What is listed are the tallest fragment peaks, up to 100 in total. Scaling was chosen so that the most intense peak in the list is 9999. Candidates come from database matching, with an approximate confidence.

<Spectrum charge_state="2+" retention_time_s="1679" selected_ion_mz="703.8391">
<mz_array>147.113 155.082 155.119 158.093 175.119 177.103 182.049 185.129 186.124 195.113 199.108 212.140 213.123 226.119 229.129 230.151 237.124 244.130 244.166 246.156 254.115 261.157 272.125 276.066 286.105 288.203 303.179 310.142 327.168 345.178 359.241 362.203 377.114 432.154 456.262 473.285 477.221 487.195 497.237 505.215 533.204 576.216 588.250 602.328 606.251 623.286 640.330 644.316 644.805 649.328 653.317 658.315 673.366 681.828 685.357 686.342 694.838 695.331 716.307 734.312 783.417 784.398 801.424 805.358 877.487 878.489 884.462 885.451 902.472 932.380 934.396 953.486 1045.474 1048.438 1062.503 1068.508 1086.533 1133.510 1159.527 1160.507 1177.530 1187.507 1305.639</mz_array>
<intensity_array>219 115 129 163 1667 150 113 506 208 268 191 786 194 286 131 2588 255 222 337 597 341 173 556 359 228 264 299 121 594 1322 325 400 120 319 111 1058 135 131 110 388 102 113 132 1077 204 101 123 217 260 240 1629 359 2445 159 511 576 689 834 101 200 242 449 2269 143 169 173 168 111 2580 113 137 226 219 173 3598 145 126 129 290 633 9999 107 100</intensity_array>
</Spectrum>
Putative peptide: TKDC(+57.02)TQAENLAR - confident, 99%
Modified residues: carbamidomethylation on C4
Elemental formula: C55H95N19O22S
Explained intensity: 82%
Bonds covered: 11 of 11
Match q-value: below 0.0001
From protein: Lamin Dm0 (101743323, A0A8R1WPW6)
Position in protein: 153-164
Organism: Bombyx mori
Residues whose order the peaks leave open: none
Fragment assignments: 175.119: y1, 246.156: y2, 359.241: y3, 473.285: y4, 602.328: y5, 673.366: y6, 801.424: y7, 902.472: y8, 1062.503: y9, 1177.530: y10, 653.317: y11++, 230.151: b2, 345.178: b3, 505.215: b4, 734.312: b6, 805.358: b7, 934.396: b8, 1048.438: b9, 158.093: y1-NH3, 229.129: y2-NH3, 456.262: y4-NH3, 783.417: y7-H2O, 784.398: y7-NH3, 884.462: y8-H2O, 885.451: y8-NH3, 1045.474: y9-NH3, 1159.527: y10-H2O, 1160.507: y10-NH3, 644.316: y11-H2O++, 644.805: y11-NH3++, 212.140: b2-H2O, 213.123: b2-NH3, 327.168: b3-H2O, 487.195: b4-H2O, 588.250: b5-H2O, 716.307: b6-H2O, 694.838: precursor-H2O++, 695.331: precursor-NH3++, 185.129: internal LA, 244.130: internal KD, 276.066: internal DC(+57.02), 377.114: internal DC(+57.02)T

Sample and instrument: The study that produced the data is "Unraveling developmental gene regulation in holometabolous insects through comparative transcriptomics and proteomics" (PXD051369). Biological source: Bombyx mori. The sample: material: whole animal; time: pupa, day 3 post-pupation; stage: pupa. Digestion enzyme: trypsin. Run on Orbitrap Exploris 480, fragmented with HCD.